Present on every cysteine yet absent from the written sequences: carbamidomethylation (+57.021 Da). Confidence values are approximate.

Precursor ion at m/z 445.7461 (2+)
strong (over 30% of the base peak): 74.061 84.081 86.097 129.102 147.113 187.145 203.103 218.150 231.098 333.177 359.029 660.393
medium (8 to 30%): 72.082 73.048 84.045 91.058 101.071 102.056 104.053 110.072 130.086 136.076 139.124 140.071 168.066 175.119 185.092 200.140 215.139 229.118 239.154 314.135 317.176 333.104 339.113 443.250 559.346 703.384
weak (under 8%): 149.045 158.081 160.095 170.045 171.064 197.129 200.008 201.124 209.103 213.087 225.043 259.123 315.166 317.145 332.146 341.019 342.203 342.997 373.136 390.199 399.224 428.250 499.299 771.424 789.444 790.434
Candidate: TETILDAK - 99%
PTMs: none | Molecular formula: C38H67N9O15 | Monoisotopic mass: 889.4757 Da | Explained intensity: 61% | Cleavages seen: 5 of 7 | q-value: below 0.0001 | Protein match: Aminohydrolase SsnA (ssnA, A0A0B7GW06) | Neutral mass: 889.478 Da | Order not shown by the fragments: T1-E2
Assignments:
74.061,a1
84.045,E-H2O immonium
84.081,K-NH3 immonium
86.097,L/I immonium
102.056,E immonium
129.102,y1-H2O
130.086,y1-NH3
147.113,y1
187.145,internal-TI-CO
197.129,internal-TI-H2O
200.140,y2-H2O
201.124,y2-NH3
203.103,a2
213.087,b2-H2O
215.139,internal-TI
218.150,y2
229.118,internal-LD
231.098,b2
314.135,b3-H2O
315.166,y3-H2O
332.146,b3
333.177,y3
342.203,internal-ILD
428.250,y4-H2O
443.250,internal-TILD
559.346,y5
660.393,y6
771.424,y7-H2O

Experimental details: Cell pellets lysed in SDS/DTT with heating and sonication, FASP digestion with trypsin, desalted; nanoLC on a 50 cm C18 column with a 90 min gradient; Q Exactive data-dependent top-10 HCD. Conditions of this sample: organism: Treponema phagedenis; material: cell pellet. The digesting enzyme was trypsin. Measurements were performed with Q Exactive as the instrument.